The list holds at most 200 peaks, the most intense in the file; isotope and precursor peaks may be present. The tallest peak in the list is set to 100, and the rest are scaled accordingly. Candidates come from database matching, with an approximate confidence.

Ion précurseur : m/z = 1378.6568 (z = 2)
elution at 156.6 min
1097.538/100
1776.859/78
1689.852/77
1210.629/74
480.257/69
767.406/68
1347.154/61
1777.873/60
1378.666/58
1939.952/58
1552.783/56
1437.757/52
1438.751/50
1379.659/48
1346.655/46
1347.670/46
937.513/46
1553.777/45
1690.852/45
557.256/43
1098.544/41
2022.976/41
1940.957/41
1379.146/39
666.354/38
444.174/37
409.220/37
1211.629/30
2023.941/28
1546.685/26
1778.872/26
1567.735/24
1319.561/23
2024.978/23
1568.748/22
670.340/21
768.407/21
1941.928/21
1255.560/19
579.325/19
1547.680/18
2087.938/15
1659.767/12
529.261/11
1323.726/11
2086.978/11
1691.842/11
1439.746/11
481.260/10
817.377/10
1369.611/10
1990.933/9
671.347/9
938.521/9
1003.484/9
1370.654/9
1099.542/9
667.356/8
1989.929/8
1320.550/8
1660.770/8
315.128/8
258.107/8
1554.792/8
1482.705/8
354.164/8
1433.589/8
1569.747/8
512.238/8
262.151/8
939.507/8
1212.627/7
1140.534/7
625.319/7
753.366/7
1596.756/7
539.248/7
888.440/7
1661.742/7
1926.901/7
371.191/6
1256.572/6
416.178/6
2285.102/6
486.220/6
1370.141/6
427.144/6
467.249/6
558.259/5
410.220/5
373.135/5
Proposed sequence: ADQELLM(ox)YSHDNIIC(cam)GITSVAFSR (prob. 99%)
Mods: oxidation on M7 and carbamidomethylation on C15 | Mass error: +1.6 ppm | Share of listed intensity explained: 83% | Bonds covered: 19 of 23 | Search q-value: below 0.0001 | Species: Mus musculus | Precursor neutral mass: 2755.299 Da | Order taken from the database: A1-Q3, G16-I17, S23-R24
Matched peaks:
258.107,QE internal
262.151,y2
315.128,b3
371.191,QEL internal
373.135,DQE internal
409.220,y3
410.220,y3 iso1
416.178,a4
427.144,b4-NH3
444.174,b4
480.257,y4
481.260,y4 iso1
486.220,DQEL internal
529.261,a5
539.248,b5-H2O
557.256,b5
558.259,b5 iso1
579.325,y5
666.354,y6
667.356,y6 iso1
670.340,b6
671.347,b6 iso1
767.406,y7
768.407,y7 iso1
817.377,b7
937.513,y9
938.521,y9 iso1
1097.538,y10
1098.544,y10 iso1
1099.542,y10 iso2
1140.534,b10-CH4SO
1210.629,y11
1211.629,y11 iso1
1212.627,y11 iso2
1255.560,b11-CH4SO
1256.572,b11-CH4SO iso1
1319.561,b11
1323.726,y12
1346.655,p-CH4SO 2+
1347.154,p-CH4SO 2+ iso1
1369.611,b12-CH4SO
1370.141,p-NH3 2+
1370.654,p-NH3 2+ iso1
1378.666,p 2+
1433.589,b12
1437.757,y13
1438.751,y13 iso1
1439.746,y13 iso2
1546.685,b13
1547.680,b13 iso1
1552.783,y14
1553.777,y14 iso1
1554.792,y14 iso2
1659.767,b14
1660.770,b14 iso1
1689.852,y15
1690.852,y15 iso1
1691.842,y15 iso2
1776.859,y16
1777.873,y16 iso1
1778.872,y16 iso2
1939.952,y17
1940.957,y17 iso1
1989.929,b17
1990.933,b17 iso1
2022.976,y18-CH4SO
2086.978,y18

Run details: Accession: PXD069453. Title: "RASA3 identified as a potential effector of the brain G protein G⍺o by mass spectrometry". Sample source (organism): Mus musculus. Recorded for this sample: material: whole brain lysate immunoprecipitate; treatment: anti-Gαo IP, GDP; dose: 100 µM nucleotide; extract: gel plug in-gel tryptic digest. Digestion was done with trypsin. Setup: Q Exactive Plus, HCD.